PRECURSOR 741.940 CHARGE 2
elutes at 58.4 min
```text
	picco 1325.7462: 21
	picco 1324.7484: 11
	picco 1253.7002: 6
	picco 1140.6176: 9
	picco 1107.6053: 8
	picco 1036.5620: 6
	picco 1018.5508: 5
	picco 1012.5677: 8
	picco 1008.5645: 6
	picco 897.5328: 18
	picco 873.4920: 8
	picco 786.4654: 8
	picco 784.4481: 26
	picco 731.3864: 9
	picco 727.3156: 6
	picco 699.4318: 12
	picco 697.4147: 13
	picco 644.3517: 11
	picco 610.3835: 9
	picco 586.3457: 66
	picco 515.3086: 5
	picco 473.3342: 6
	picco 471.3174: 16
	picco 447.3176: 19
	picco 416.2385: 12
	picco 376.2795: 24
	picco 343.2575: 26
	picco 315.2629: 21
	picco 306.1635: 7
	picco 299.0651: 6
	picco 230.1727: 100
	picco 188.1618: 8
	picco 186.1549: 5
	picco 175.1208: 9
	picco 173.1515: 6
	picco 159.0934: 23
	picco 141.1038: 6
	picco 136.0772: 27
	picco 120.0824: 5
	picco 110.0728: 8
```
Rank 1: [TMT6plex]-LQDISSYAK[TMT6plex]
Chance of being right: 0.99
Next best: none found
Mods: a TMT 6/10/11-plex tag on the N-terminus and a TMT 6/10/11-plex tag on K9
Backbone bonds with an ion: 8 of 8
Protein match: Desmoplakin (Dsp, E9Q557)
Protein positions: 2776-2784
Annotated peaks:
- y1, 376.2795
- y2, 447.3176
- y3, 610.3835
- y4, 697.4147
- y5, 784.4481
- y6, 897.5328
- y7, 1012.5677
- y8, 1140.6176
- b1, 343.2575
- b2, 471.3174
- b3, 586.3457
- b4, 699.4318
- b5, 786.4654
- b6, 873.4920
- b7, 1036.5620
- b8, 1107.6053
- b7-H2O, 1018.5508
- a1, 315.2629
- a7, 1008.5645
- imm Y, 136.0772
- whole tag, 230.1727

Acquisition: Sample conditions: organism: Mus musculus; material: skin; treatment: vehicle (propylene glycol, ethanol, water); time: 1 week; fraction: 4. Digestion of the proteins employed trypsin. These are HCD spectra acquired on Q Exactive.